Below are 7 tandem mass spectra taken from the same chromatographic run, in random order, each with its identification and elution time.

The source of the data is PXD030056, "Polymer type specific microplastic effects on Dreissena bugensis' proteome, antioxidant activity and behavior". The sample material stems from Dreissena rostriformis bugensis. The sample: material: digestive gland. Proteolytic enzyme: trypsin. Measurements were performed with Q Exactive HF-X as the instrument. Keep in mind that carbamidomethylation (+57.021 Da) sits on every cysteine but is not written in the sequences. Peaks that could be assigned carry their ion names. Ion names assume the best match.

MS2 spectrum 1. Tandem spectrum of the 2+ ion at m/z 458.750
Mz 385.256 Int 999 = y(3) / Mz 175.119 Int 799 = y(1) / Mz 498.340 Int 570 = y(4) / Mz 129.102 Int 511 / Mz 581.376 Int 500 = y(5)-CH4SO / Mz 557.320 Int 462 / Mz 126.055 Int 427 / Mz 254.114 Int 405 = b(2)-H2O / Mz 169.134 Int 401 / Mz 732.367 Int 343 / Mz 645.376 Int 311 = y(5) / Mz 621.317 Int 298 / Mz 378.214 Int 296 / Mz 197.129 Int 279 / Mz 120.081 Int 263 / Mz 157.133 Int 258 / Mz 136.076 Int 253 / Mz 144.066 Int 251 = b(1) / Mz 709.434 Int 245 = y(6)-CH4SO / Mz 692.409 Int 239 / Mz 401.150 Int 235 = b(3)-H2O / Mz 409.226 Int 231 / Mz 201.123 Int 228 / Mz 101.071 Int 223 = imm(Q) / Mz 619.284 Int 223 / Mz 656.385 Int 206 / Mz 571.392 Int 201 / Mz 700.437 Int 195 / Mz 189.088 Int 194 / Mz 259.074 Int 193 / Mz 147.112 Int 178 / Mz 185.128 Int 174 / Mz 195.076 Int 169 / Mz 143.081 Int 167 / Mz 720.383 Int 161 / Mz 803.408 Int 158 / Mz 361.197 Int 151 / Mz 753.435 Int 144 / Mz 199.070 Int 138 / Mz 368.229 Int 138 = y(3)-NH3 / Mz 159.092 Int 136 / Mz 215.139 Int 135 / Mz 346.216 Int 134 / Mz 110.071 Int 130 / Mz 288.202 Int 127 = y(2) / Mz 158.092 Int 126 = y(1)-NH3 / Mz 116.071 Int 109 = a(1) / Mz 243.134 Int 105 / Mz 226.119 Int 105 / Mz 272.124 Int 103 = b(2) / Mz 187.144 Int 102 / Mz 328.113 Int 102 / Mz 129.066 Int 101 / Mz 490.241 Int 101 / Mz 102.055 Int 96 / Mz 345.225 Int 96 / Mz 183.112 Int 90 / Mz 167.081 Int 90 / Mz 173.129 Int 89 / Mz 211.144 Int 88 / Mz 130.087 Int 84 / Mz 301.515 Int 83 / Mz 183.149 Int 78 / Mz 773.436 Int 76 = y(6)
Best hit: (ac)-TQM(ox)LPIR
Certainty: high
Alternatives: none in contention
Retention time: 80.9 min

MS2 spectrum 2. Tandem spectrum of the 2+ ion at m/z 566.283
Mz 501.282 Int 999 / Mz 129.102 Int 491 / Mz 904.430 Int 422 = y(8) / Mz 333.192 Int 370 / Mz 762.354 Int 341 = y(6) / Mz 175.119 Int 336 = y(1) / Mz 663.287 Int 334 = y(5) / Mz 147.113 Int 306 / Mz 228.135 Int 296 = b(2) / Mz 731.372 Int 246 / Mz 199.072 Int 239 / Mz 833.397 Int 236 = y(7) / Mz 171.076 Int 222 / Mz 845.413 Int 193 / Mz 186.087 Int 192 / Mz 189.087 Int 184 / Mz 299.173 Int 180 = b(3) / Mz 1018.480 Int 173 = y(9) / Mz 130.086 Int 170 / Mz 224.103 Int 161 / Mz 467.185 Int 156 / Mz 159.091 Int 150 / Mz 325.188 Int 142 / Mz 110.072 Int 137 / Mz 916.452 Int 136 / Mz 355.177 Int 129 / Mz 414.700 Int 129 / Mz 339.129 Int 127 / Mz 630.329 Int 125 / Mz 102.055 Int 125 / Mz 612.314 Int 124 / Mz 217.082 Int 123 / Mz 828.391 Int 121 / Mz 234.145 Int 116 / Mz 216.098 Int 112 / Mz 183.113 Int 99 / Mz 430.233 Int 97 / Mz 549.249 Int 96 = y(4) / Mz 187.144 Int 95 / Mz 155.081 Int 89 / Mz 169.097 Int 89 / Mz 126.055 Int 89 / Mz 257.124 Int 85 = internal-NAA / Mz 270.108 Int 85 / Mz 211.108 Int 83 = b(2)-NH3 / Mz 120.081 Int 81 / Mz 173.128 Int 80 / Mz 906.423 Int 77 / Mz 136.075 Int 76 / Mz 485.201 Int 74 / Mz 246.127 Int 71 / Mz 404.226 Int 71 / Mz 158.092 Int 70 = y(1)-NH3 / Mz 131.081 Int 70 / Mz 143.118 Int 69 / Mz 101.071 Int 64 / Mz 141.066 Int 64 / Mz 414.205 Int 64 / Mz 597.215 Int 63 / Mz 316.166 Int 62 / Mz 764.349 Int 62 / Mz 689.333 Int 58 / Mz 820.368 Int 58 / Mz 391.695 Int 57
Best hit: INAAVNCVDR
Certainty: high
Alternatives: none in contention
Retention time: 46.2 min

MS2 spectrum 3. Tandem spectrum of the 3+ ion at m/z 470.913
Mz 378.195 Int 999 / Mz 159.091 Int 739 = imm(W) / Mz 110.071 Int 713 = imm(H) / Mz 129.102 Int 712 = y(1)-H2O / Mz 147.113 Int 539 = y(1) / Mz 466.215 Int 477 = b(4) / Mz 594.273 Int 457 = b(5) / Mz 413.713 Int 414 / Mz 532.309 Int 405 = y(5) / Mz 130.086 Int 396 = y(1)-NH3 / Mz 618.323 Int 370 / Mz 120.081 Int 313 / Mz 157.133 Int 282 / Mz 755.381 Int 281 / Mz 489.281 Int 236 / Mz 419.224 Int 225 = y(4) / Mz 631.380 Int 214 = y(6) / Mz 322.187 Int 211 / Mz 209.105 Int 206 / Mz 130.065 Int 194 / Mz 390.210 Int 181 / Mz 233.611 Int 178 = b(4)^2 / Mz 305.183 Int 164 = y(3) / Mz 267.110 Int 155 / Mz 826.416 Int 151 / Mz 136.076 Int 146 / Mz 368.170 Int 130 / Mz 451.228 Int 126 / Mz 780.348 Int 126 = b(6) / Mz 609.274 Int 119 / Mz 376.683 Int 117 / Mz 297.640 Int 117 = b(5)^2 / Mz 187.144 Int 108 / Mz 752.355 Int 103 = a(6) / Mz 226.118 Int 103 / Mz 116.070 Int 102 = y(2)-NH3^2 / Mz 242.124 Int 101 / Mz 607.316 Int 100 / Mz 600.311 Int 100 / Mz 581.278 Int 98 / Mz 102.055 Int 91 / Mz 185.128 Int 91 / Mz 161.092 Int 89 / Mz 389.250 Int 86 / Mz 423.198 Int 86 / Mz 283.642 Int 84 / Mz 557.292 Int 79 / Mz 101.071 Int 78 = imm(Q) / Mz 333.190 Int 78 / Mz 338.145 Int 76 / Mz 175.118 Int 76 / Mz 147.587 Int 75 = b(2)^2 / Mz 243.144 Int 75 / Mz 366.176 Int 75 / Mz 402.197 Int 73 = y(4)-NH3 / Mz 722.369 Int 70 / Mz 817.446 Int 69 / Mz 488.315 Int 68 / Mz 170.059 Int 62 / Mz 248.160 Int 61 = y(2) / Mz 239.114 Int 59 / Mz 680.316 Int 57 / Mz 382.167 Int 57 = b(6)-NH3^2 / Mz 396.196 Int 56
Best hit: RHGDQWVLNGTK
Certainty: high
Alternatives: none in contention
Probably mixed in: LAHEVGWK/2 at m/z 470.26, with b(2) 185.128, b(3) 322.187, y(2) 333.190, y(3) 390.210, b(4) 451.228, y(4) 489.281, b(6) 607.316, y(5) 618.323, y(6) 755.381, y(7) 826.416
Retention time: 40.1 min

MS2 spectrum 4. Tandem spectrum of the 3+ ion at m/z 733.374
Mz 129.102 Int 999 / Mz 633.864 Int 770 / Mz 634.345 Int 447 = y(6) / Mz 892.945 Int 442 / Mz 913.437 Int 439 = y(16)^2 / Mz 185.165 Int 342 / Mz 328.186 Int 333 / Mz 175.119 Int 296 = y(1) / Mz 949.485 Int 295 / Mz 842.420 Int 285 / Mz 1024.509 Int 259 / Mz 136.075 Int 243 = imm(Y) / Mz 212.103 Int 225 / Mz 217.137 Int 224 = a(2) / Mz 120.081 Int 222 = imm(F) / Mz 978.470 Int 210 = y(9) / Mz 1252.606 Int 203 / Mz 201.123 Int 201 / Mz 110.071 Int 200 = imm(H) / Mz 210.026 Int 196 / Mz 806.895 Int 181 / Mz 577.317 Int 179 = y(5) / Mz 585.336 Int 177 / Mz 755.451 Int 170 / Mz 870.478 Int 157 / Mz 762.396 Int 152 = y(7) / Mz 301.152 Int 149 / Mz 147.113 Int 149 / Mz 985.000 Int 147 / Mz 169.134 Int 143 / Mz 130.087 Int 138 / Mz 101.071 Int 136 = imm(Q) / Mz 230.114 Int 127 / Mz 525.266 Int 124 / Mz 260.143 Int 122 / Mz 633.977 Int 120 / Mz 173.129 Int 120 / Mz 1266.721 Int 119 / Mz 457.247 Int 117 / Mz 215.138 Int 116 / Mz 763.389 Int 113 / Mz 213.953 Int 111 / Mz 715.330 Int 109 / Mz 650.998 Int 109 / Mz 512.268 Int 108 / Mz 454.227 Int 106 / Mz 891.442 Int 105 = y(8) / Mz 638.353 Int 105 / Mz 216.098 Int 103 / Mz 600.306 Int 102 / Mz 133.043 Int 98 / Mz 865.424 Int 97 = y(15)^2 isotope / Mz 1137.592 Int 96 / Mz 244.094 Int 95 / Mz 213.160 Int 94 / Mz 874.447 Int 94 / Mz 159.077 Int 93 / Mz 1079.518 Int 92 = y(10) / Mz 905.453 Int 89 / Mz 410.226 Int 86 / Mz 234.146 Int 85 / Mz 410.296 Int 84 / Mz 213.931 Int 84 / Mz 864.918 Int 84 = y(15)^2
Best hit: LMKPPLYEFTSEQGPPHAR
Certainty: high
Alternatives: none in contention
Retention time: 80.9 min

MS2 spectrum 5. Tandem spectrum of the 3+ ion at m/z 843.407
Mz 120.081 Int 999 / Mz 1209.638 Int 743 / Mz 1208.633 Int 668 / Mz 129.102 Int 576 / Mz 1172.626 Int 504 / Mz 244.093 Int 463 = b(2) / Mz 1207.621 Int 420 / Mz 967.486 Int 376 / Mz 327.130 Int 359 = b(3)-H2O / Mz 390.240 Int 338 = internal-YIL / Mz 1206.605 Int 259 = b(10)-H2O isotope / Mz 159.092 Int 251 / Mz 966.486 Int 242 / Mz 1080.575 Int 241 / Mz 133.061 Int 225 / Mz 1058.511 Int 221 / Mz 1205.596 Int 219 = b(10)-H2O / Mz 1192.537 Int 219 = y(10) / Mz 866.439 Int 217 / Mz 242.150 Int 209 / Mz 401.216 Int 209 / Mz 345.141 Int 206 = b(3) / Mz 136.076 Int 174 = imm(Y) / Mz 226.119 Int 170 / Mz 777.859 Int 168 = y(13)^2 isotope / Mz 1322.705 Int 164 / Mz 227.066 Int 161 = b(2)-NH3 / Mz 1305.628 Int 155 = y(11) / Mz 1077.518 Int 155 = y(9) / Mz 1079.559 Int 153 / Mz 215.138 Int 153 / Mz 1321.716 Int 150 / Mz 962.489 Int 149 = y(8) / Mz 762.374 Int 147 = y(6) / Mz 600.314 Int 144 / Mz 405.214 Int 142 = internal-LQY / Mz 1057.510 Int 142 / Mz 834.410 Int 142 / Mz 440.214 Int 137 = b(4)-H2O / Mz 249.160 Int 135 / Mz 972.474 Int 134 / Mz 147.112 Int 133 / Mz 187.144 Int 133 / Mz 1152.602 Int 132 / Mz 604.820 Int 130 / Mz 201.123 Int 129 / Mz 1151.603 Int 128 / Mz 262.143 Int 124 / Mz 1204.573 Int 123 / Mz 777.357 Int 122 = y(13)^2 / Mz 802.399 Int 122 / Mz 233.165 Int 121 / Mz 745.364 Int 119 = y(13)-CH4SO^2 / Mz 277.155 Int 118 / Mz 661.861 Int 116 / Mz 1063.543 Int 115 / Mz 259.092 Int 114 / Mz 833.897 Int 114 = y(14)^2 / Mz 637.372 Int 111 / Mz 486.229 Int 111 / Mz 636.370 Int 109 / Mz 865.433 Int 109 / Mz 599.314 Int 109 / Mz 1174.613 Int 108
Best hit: DQTLQYILTM(ox)LDDSLQEDKSR
Certainty: high
Alternatives: none in contention
Retention time: 167.7 min

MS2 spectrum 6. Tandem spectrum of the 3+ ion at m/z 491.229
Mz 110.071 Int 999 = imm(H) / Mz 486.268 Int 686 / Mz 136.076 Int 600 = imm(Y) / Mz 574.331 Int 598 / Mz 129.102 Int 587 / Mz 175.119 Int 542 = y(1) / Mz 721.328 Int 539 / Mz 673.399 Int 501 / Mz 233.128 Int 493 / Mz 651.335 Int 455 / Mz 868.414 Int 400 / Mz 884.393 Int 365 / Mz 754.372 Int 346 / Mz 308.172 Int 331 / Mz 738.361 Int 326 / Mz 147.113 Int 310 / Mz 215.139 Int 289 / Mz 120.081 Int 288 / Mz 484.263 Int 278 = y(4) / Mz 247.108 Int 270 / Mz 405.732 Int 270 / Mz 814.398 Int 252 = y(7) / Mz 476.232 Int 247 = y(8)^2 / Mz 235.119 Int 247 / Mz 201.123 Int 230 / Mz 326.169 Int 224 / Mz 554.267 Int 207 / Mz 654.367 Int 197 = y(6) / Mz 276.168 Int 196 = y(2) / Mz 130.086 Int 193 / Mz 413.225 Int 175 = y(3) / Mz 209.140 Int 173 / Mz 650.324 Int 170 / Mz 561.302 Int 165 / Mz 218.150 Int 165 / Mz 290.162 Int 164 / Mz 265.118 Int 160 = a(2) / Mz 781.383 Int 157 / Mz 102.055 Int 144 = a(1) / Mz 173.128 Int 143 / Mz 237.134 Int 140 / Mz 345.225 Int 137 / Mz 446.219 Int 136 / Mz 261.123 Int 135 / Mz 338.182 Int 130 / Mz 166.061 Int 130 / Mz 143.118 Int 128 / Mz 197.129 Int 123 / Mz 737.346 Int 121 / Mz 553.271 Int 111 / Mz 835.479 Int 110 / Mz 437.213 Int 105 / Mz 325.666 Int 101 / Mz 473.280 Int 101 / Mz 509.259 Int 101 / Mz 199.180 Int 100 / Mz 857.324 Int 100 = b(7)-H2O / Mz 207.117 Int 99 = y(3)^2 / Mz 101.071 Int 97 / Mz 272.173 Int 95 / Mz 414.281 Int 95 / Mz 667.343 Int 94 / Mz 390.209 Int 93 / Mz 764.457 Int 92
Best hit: EYDIHCGIAHTR
Certainty: high
Alternatives: none in contention
Retention time: 45.3 min

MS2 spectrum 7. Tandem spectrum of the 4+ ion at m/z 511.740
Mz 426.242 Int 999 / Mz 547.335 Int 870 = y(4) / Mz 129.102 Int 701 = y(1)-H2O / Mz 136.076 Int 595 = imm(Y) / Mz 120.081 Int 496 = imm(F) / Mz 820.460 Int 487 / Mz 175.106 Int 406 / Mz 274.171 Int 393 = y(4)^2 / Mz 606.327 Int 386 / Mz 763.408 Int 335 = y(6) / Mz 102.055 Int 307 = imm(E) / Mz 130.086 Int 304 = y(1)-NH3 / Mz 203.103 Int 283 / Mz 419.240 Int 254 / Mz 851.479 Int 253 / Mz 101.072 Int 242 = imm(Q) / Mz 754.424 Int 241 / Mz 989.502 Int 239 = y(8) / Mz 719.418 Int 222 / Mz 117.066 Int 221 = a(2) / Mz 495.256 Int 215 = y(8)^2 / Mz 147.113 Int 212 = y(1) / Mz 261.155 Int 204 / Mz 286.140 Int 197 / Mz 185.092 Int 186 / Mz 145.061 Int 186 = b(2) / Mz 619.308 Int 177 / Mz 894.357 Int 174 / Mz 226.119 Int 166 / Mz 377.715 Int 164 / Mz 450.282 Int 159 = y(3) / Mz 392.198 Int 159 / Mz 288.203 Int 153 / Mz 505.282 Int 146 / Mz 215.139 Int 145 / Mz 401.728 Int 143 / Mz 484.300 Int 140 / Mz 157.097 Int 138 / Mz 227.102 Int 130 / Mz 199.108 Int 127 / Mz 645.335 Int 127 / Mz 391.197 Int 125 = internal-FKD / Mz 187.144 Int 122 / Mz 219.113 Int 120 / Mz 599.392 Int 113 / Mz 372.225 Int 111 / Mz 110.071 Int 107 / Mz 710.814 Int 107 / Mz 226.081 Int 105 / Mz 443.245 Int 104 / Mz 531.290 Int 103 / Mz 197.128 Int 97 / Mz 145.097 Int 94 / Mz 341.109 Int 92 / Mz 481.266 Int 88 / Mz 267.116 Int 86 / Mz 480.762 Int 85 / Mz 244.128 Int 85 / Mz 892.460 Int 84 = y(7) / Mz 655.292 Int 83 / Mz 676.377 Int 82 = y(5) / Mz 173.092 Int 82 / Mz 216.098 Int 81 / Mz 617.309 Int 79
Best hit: GSQNDYFKDPESEPFRK
Certainty: high
Alternatives: none in contention
Retention time: 64.8 min